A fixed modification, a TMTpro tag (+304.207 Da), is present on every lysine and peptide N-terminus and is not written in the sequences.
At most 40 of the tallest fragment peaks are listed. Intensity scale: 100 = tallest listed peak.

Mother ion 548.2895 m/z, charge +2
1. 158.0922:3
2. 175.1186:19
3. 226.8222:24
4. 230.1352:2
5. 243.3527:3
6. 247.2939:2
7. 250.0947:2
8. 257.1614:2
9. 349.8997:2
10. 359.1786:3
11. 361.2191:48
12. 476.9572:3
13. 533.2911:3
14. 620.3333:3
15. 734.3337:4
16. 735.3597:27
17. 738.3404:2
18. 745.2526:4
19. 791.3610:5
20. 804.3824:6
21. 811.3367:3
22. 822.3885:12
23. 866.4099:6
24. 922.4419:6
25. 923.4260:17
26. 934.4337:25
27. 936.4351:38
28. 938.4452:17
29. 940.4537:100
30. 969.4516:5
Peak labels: 175.1186 -> y1 +R, 361.2191 -> y3 +SV, 734.3337 -> y8, 533.2911 -> b4, 620.3333 -> b5 +S, 735.3597 -> b6 +D, 822.3885 -> b7 +S, 158.0922 -> y1-NH3, 257.1614 -> y2-NH3, 804.3824 -> b7-H2O
Proposed sequence: GGGGSDSVR
Confidence in the match: very strong
Lower-ranked matches: none in contention
Modified residues: only the fixed ones; Molecular formula: C37[13C]7H75N13[15N]2O17; Backbone bonds with an ion: 6 of 8; Precursor neutral mass: 1094.564 Da; Residues the ladder does not order: none

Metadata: Digested with trypsin. Data were collected on Orbitrap Fusion Lumos.